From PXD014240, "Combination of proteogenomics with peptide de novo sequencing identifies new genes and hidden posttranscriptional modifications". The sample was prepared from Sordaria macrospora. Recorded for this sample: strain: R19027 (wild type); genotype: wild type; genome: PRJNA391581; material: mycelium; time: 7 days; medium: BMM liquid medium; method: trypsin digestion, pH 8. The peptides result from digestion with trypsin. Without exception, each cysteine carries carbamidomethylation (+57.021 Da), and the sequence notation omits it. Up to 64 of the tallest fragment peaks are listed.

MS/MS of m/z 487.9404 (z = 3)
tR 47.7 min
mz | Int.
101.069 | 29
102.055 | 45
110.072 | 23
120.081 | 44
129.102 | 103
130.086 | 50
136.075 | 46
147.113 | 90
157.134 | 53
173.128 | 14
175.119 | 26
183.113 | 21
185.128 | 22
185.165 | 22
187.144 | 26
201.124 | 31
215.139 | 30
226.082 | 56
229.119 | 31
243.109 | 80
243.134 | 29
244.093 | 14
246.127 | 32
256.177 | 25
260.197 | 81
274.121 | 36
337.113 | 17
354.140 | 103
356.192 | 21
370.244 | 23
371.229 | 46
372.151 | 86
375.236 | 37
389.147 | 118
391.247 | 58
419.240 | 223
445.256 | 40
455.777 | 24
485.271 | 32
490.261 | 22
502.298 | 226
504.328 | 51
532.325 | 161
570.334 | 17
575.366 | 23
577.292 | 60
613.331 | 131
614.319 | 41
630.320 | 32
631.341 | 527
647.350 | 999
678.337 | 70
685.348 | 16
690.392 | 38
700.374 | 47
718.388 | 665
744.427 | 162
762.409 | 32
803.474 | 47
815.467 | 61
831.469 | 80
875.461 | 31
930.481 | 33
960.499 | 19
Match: RVYLDALENQLK [near certain]
PTMs: none
Formula: C65H108N18O20
Precursor mass error: +0.4 ppm
Residues the ladder does not order: R1-V2, N9-Q10
Annotation: 147.113 (y1); 260.197 (y2); 502.298 (y4); 631.341 (y5); 744.427 (y6); 815.467 (y7); 930.481 (y8); 256.177 (b2); 419.240 (b3); 532.325 (b4); 647.350 (b5); 718.388 (b6); 831.469 (b7); 129.102 (y1-H2O); 130.086 (y1-NH3); 370.244 (y3-H2O); 371.229 (y3-NH3); 485.271 (y4-NH3); 613.331 (y5-H2O); 614.319 (y5-NH3); 120.081 (b2-NH3++); 630.320 (b5-NH3); 700.374 (b6-H2O); 391.247 (a3); 504.328 (a4); 690.392 (a6); 803.474 (a7); 157.134 (internal AL-CO); 185.128 (internal AL); 201.124 (internal LD-CO); 215.139 (internal LE-CO); 226.082 (internal EN-H2O); 229.119 (internal LD); 243.109 (internal NQ); 243.134 (internal LE); 244.093 (internal EN); 354.140 (internal ENQ-H2O); 356.192 (internal NQL); 372.151 (internal ENQ); 101.069 (Q immonium); 102.055 (E immonium); 136.075 (Y immonium)